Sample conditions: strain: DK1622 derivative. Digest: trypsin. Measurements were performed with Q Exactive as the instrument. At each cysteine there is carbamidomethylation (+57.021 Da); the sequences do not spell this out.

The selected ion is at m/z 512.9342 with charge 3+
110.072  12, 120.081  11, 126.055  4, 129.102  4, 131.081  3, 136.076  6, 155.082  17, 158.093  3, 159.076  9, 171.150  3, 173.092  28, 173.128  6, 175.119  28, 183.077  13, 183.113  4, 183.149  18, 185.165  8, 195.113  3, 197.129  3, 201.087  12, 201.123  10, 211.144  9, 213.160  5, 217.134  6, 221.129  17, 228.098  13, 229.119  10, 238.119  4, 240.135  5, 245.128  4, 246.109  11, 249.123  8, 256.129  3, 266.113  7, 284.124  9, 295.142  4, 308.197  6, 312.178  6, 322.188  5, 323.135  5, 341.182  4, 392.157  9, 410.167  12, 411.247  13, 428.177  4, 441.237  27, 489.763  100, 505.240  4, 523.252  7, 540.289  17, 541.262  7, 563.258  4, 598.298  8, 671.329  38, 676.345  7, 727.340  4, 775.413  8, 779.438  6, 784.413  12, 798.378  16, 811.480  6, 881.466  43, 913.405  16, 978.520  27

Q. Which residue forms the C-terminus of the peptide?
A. Arginine (R).

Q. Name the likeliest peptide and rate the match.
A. {"EATGSLPPIMEVHR": "very strong, 99%"}

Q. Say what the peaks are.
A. 110.072 imm(H) | 131.081 int(TG-CO) | 158.093 y(1)-NH3 | 159.076 int(TG) | 173.092 a(2) | 173.128 int(SL-CO) | 175.119 y(1) | 183.077 b(2)-H2O | 183.113 int(SL-H2O) | 183.149 int(LP-CO) | 195.113 int(PP) | 201.087 b(2) | 201.123 int(SL) | 211.144 int(LP) | 228.098 int(TGS-H2O) | 246.109 int(TGS) | 284.124 b(3)-H2O | 308.197 int(LPP) | 312.178 y(2) | 411.247 y(3) | 428.177 b(5)-H2O | 441.237 y(7)++ | 489.763 y(8)++ | 540.289 y(4) | 541.262 b(6)-H2O | 671.329 y(5) | 784.413 y(6) | 881.466 y(7) | 978.520 y(8)
Apparently also in the isolation window: IDAEFEFR/2 at m/z 513.75, with 229.119 b(2) | 322.188 y(2) | 598.298 y(4) | 727.340 y(5) | 798.378 y(6) | 913.405 y(7)